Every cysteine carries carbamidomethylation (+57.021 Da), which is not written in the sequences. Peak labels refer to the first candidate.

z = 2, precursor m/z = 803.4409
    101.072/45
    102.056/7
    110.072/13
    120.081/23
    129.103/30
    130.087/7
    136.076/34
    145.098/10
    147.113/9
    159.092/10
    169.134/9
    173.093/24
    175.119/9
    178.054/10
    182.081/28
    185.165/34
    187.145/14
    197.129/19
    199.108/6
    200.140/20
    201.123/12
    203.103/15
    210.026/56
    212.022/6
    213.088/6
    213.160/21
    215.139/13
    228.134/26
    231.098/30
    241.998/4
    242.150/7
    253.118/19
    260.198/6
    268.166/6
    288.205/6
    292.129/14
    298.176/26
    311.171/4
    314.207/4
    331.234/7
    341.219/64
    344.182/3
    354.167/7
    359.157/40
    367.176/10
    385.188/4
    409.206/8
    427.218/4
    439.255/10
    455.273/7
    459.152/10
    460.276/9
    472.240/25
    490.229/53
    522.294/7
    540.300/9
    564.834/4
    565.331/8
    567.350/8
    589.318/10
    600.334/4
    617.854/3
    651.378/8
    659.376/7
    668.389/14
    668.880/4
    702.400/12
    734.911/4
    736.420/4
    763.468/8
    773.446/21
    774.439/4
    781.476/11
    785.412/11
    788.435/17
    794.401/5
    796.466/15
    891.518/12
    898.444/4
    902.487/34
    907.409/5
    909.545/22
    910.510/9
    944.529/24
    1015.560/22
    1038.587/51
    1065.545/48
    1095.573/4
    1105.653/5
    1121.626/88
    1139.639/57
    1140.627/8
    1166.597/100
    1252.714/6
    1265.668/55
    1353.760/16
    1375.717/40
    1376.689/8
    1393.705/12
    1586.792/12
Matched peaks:
147.113  y1
260.198  y2
331.234  y3
460.276  y4
589.318  y5
702.400  y6
773.446  y7
902.487  y8
1065.545  y9
1166.597  y10
1265.668  y11
1393.705  y12
213.160  b2
341.219  b3
129.103  y1-H2O
130.087  y1-NH3
314.207  y3-NH3
1375.717  y12-H2O
1376.689  y12-NH3
185.165  a2
101.072  imm Q
102.056  imm E
136.076  imm Y
Best candidate: LVQVTYEALEEAIK [almost certain]
PTMs: none
Elemental formula: C73H120N16O24
Calculated monoisotopic mass: 1604.8661 Da
Error: +0.7 ppm
Matched intensity: 36%
Cleavages seen: 12 of 13
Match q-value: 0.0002
Species: Acanthamoeba castellanii
Measured neutral mass: 1604.867 Da

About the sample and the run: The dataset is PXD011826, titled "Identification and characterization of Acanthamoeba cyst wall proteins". Organism of origin: Acanthamoeba castellanii str. Neff. Protease: trypsin.